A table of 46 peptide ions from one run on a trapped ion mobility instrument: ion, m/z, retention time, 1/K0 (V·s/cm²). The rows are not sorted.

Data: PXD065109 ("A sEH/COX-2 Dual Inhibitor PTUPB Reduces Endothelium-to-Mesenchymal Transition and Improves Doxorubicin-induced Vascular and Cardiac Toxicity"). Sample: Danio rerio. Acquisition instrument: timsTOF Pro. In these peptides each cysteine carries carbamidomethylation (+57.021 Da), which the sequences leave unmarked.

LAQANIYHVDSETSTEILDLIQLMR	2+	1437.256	68.8	1.389
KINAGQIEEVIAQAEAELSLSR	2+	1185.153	68.8	1.253
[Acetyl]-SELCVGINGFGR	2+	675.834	54.0	0.970
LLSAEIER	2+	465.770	62.5	0.816
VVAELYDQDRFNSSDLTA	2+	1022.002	64.9	1.122
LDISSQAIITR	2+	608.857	63.3	0.890
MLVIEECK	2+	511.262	64.3	0.829
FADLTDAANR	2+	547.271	55.1	0.818
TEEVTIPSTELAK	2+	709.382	57.3	0.942
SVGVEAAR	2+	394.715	19.7	0.729
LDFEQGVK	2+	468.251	57.7	0.775
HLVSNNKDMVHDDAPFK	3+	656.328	69.9	0.820
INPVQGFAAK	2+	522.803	62.9	0.836
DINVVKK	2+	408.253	20.8	0.732
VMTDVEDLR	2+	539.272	57.5	0.833
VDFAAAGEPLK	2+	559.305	63.0	0.855
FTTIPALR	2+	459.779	67.2	0.772
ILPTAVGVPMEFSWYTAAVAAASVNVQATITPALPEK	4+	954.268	85.3	1.079
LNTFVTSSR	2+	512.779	57.1	0.833
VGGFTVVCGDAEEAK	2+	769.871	59.4	1.011
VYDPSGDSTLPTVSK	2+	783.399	52.5	0.988
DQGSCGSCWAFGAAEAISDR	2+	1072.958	63.6	1.134
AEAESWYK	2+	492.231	53.4	0.795
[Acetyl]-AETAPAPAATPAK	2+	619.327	28.8	0.874
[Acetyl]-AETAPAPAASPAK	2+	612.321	28.1	0.868
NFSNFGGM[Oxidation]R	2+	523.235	55.3	0.800
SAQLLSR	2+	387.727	23.8	0.719
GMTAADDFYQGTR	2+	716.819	55.1	0.934
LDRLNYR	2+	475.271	67.5	0.798
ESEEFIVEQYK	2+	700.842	58.9	0.933
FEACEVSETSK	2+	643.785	50.1	0.878
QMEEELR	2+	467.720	22.9	0.798
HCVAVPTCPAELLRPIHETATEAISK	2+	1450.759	69.9	1.394
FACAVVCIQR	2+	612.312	63.0	0.869
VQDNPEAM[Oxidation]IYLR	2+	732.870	60.3	1.003
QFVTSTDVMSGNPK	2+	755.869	55.7	0.974
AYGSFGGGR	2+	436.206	23.1	0.761
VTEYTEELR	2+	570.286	52.7	0.858
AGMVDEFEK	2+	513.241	57.9	0.807
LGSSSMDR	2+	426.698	18.4	0.750
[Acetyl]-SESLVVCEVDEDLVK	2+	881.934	59.6	1.109
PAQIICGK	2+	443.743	23.2	0.759
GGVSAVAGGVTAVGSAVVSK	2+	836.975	62.3	1.172
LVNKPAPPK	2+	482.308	67.4	0.772
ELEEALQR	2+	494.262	52.5	0.801
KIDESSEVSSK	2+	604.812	17.9	0.870